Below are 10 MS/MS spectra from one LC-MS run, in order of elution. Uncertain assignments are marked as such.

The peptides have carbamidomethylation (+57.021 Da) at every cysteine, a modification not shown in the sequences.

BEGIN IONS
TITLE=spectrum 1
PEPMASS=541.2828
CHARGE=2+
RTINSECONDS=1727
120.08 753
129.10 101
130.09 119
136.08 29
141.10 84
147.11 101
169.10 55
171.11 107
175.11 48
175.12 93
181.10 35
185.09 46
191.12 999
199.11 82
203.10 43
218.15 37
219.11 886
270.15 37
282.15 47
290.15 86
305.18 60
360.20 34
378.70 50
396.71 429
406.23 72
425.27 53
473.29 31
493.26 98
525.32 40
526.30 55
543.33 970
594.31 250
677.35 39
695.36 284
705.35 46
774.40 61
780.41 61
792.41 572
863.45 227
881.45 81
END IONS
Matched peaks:
m/z 147.11: y1 +K
m/z 218.15: y2 +A
m/z 305.18: y3 +S
m/z 406.23: y4 +T
m/z 493.26: y5 +S
m/z 594.31: y6 +T
m/z 695.36: y7 +T
m/z 792.41: y8 +P
m/z 396.71: y8++
m/z 863.45: y9 +A
m/z 219.11: b2 +AF
m/z 290.15: b3 +A
m/z 129.10: y1-H2O
m/z 130.09: y1-NH3
m/z 677.35: y7-H2O
m/z 774.40: y8-H2O
m/z 191.12: a2
m/z 141.10: int AP-CO
m/z 169.10: int AP
m/z 171.11: int PT-CO
m/z 181.10: int PT-H2O
m/z 185.09: int TT-H2O
m/z 199.11: int PT
m/z 203.10: int TT
m/z 270.15: int APT
m/z 120.08: imm(F)
Top hit: AFAPTTSTSAK (99%)
Mods: none
Molecular formula: C47H76N12O17
Monoisotopic mass: 1080.5451 Da
Share of listed intensity explained: 78%

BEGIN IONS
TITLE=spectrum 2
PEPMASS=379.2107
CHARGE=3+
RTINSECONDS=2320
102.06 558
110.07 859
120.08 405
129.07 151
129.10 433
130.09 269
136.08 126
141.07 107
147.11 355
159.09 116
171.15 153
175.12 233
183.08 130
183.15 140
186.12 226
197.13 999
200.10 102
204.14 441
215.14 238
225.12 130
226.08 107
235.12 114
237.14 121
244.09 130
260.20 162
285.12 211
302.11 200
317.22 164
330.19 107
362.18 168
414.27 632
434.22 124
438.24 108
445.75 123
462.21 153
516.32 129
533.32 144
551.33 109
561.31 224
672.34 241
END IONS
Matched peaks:
m/z 147.11: y1 +K
m/z 204.14: y2 +G
m/z 317.22: y3 +L
m/z 414.27: y4 +P
m/z 551.33: y5 +H
m/z 129.10: y1-H2O
m/z 130.09: y1-NH3
m/z 186.12: y2-H2O
m/z 438.24: y8-H2O++
m/z 225.12: b2-H2O
m/z 102.06: a1
m/z 215.14: a2
m/z 226.08: int EN-H2O
m/z 235.12: int HP
m/z 237.14: int VH
m/z 244.09: int EN
m/z 110.07: imm(H)
Top hit: ELENVHPLGK (99%)
Mods: none
Molecular formula: C50H82N14O16
Monoisotopic mass: 1134.6033 Da
Share of listed intensity explained: 52%

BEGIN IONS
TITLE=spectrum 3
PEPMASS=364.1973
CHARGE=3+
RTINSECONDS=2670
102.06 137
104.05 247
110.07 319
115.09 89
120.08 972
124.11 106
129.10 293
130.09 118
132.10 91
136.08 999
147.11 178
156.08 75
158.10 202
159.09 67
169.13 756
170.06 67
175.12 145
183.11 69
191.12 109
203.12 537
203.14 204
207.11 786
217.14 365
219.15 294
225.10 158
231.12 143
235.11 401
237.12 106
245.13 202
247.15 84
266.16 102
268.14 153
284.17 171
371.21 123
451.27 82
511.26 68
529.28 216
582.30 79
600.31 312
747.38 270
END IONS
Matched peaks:
m/z 147.11: y1 +K
m/z 284.17: y2 +H
m/z 371.21: y3 +S
m/z 529.28: y5 +GT
m/z 600.31: y6 +A
m/z 747.38: y7 +F
m/z 245.13: b2 +LM
m/z 129.10: y1-H2O
m/z 130.09: y1-NH3
m/z 266.16: y2-H2O
m/z 511.26: y5-H2O
m/z 582.30: y6-H2O
m/z 217.14: a2
m/z 104.05: imm(M)
m/z 110.07: imm(H)
m/z 120.08: imm(F)
Top hit: LMVFAGTSHK (99%)
Mods: none
Molecular formula: C49H79N13O13S
Monoisotopic mass: 1089.5641 Da
Share of listed intensity explained: 41%

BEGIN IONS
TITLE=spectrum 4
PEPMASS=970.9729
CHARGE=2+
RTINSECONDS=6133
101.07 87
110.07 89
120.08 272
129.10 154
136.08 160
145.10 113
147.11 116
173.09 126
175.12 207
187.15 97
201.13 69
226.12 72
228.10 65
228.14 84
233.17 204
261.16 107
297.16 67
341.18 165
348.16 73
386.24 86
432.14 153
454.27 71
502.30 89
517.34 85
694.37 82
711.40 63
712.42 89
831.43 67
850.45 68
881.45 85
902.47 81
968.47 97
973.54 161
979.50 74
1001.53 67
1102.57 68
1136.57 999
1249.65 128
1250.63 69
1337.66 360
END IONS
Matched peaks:
m/z 175.12: y1 +R
m/z 502.30: y4 +EVV
m/z 881.45: y7 +YTD
m/z 968.47: y8 +S
m/z 1136.57: y10 +PA
m/z 1249.65: y11 +L
m/z 261.16: b2 +FL
m/z 233.17: a2
m/z 201.13: int LS
m/z 432.14: int SDND
m/z 120.08: imm(F)
m/z 136.08: imm(Y)
Top hit: FLSDNDLPASYTDEVVR (90%)
Mods: none
Molecular formula: C85H129N21O31
Monoisotopic mass: 1939.9163 Da
Share of listed intensity explained: 48%

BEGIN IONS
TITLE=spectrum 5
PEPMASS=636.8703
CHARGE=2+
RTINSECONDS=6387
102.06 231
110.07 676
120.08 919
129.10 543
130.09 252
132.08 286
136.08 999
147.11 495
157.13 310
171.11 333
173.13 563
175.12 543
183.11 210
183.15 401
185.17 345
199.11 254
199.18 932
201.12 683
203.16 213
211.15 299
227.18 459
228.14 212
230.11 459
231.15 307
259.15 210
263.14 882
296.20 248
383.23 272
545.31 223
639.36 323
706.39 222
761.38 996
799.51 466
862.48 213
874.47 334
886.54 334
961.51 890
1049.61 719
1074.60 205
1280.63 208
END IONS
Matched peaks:
m/z 147.11: y1 +K
m/z 862.48: y7
m/z 199.11: b2 +TP
m/z 129.10: y1-H2O
m/z 130.09: y1-NH3
m/z 171.11: a2
m/z 120.08: imm(F)
Top hit: TPIVNVNQFLK (90%)
Mods: none
Molecular formula: C59H97N15O16
Monoisotopic mass: 1271.7238 Da
Share of listed intensity explained: 17%

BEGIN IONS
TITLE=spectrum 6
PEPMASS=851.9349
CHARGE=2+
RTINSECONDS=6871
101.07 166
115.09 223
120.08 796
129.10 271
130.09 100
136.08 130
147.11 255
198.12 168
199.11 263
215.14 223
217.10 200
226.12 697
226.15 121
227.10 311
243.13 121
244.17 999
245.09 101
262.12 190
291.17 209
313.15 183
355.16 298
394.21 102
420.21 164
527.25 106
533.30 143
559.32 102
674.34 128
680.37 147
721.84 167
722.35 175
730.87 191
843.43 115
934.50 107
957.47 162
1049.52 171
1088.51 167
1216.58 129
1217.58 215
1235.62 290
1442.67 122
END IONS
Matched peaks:
m/z 147.11: y1 +K
m/z 244.17: y2 +P
m/z 559.32: y5 +ISD
m/z 674.34: y6 +D
m/z 394.21: y7++ +L
m/z 934.50: y8 +F
m/z 1049.52: y9 +D
m/z 1235.62: y11 +SV
m/z 730.87: y13++ +PQ
m/z 243.13: b2 +IE
m/z 129.10: y1-H2O
m/z 130.09: y1-NH3
m/z 226.15: y2-H2O
m/z 1442.67: b13-NH3
m/z 215.14: a2
m/z 843.43: parent-NH3++
m/z 198.12: int PQ-CO
m/z 199.11: int EP-CO
m/z 226.12: int PQ
m/z 227.10: int EP
m/z 313.15: int PQS
m/z 355.16: int EPQ
m/z 527.25: int PQSVD
m/z 101.07: imm(Q)
m/z 120.08: imm(F)
Top hit: IEPQSVDFLDISDPK (99%)
Mods: none
Molecular formula: C76H119N17O27
Monoisotopic mass: 1701.8461 Da
Share of listed intensity explained: 72%
Probably co-isolated: FNPEQMNYFLEGSK [z=2] - b2 262.12, y3 291.17, y4 420.21, y5 533.30, y6 680.37, y8 957.47, y9 1088.51, y10 1216.58

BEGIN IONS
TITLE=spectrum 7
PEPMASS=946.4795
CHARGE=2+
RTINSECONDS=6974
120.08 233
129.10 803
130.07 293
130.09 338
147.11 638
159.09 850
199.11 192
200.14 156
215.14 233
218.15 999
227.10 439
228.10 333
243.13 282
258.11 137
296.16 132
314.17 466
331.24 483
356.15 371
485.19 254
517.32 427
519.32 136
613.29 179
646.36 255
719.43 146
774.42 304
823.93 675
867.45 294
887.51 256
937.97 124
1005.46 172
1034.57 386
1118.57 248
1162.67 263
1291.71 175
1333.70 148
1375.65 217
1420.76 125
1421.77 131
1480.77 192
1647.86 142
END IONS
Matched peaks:
m/z 147.11: y1 +K
m/z 218.15: y2 +A
m/z 331.24: y3 +L
m/z 517.32: y4 +W
m/z 646.36: y5 +E
m/z 774.42: y6 +Q
m/z 887.51: y7 +I
m/z 1034.57: y8 +F
m/z 1162.67: y9 +K
m/z 1291.71: y10 +E
m/z 1420.76: y11 +E
m/z 823.93: y13++ +PE
m/z 867.45: y14++ +S
m/z 1005.46: b9
m/z 1375.65: b12 +IQE
m/z 129.10: y1-H2O
m/z 130.09: y1-NH3
m/z 200.14: y2-H2O
m/z 228.10: b3-H2O
m/z 937.97: parent-NH3++
m/z 199.11: int PE-CO
m/z 227.10: int PE
m/z 258.11: int QE
m/z 356.15: int PEE
m/z 485.19: int PEEE
m/z 613.29: int PEEEK
m/z 120.08: imm(F)
m/z 159.09: imm(W)
m/z 1421.77: y11 isotope
Top hit: ASSPEEEKFIQEWLAK (99%)
Mods: none
Molecular formula: C86H130N20O28
Monoisotopic mass: 1890.9363 Da
Share of listed intensity explained: 81%

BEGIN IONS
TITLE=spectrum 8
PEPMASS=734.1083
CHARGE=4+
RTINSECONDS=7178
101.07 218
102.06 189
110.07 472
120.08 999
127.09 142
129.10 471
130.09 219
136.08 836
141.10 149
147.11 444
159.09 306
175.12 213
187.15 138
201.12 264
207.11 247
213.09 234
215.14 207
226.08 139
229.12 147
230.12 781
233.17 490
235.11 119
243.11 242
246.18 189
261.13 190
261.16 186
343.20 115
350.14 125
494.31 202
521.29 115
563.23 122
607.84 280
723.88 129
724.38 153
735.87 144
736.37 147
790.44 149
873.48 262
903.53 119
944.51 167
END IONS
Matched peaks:
m/z 147.11: y1 +K
m/z 494.31: y4 +PHL
m/z 261.16: b2 +FI
m/z 129.10: y1-H2O
m/z 130.09: y1-NH3
m/z 233.17: a2
m/z 101.07: imm(Q)
m/z 102.06: imm(E)
m/z 110.07: imm(H)
m/z 120.08: imm(F)
Top hit: FINQELTPDMFTHAFATQEM[Oxidation]APHLK (40%); FINQELTPDM[Oxidation]FTHAFATQEMAPHLK (15%)

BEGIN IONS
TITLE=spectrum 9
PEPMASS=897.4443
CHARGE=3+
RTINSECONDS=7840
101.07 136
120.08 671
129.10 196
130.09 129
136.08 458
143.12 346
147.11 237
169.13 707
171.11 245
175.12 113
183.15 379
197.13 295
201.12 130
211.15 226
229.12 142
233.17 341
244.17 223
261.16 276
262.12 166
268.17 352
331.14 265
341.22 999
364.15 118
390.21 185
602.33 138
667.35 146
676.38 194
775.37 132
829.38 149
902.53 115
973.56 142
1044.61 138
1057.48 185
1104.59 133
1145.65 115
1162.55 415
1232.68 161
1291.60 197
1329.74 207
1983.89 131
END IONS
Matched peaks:
m/z 147.11: y1 +K
m/z 244.17: y2 +P
m/z 341.22: y3 +P
m/z 667.35: y5 +YY
m/z 1057.48: y17++
m/z 1162.55: y19++ +PI
m/z 171.11: b2 +GL
m/z 268.17: b3 +P
m/z 129.10: y1-H2O
m/z 130.09: y1-NH3
m/z 143.12: a2
m/z 136.08: imm(Y)
Top hit: GLPVPILESEDSWDRDVDYYPPK (90%)
Mods: none
Molecular formula: C123H180N28O40
Monoisotopic mass: 2689.2912 Da
Share of listed intensity explained: 39%

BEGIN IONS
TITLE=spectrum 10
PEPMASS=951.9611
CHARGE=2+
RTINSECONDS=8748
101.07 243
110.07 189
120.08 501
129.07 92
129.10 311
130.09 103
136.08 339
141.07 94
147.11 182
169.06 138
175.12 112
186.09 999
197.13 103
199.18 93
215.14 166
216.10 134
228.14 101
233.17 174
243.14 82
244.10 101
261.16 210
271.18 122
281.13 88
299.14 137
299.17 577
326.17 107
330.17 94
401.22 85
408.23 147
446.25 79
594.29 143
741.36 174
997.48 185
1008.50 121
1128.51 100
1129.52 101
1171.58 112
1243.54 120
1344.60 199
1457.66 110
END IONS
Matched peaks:
m/z 147.11: y1 +K
m/z 261.16: y2 +N
m/z 408.23: y3 +F
m/z 594.29: y5 +GE
m/z 741.36: y6 +F
m/z 997.48: y9 +GAQ
m/z 1128.51: y10 +M
m/z 1243.54: y11 +D
m/z 1344.60: y12 +T
m/z 186.09: b2 +AN
m/z 299.17: b3 +I
m/z 446.25: b4 +F
m/z 129.10: y1-H2O
m/z 130.09: y1-NH3
m/z 169.06: b2-NH3
m/z 271.18: a3
m/z 129.07: int GA
m/z 197.13: int LT-H2O
m/z 215.14: int LT
m/z 228.14: int NI
m/z 330.17: int LTD
m/z 101.07: imm(Q)
m/z 120.08: imm(F)
m/z 1129.52: y10 isotope
Top hit: ANIFLTDMGAQFGEFNK (99%)
Mods: none
Molecular formula: C86H127N21O26S
Monoisotopic mass: 1901.8982 Da
Share of listed intensity explained: 71%

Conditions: The analysed material came from Candida albicans. Isolated mitochondria; filter-aided sample preparation with trypsin digestion on 30 kDa spin filters; LC-MS/MS on an LTQ Orbitrap Elite. The enzyme used for digestion was trypsin. The peptide ions were fragmented by HCD; the mass spectrometer was LTQ Orbitrap Elite.